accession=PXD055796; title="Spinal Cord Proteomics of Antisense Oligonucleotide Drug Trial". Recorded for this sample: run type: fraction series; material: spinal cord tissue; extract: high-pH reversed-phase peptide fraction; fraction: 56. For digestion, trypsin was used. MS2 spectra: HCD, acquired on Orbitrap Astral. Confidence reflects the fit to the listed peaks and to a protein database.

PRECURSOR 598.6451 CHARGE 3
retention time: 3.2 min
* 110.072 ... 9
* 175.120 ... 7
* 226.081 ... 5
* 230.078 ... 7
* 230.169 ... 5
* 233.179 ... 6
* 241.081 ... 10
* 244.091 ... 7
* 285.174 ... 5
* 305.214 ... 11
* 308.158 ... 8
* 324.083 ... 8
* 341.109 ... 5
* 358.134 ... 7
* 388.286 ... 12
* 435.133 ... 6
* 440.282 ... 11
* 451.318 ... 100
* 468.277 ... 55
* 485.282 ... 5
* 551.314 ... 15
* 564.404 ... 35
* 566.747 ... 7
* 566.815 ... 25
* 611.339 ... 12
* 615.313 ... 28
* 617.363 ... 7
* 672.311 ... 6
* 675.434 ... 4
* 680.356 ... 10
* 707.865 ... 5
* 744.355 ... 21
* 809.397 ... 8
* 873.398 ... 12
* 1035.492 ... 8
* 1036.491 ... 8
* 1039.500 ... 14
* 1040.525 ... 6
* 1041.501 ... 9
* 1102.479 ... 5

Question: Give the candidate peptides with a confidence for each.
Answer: [TMTpro]-YM[Oxidation]EENDQLK[TMTpro] (confidence 99%)

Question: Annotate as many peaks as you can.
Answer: 451.32: y(1) | 564.40: y(2) | 468.28: b(1) | 615.31: b(2) | 744.36: b(3) | 873.40: b(4) | 675.43: y(3)-17 | 551.31: b(2)-64 | 680.36: b(3)-64 | 809.40: b(4)-64 | 440.28: a(1) | 226.08: int EN-18 | 230.08: int ND | 244.09: int EN | 358.13: int NDQ | 305.21: tag ion

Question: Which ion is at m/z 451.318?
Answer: Identity of m/z 451.318: y(1) - the last residue (K), charge 1+.

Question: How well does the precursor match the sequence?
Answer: The calculated m/z equals 598.6460; accordingly, the error equals -1.5 ppm.

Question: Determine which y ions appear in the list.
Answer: y1 and y2.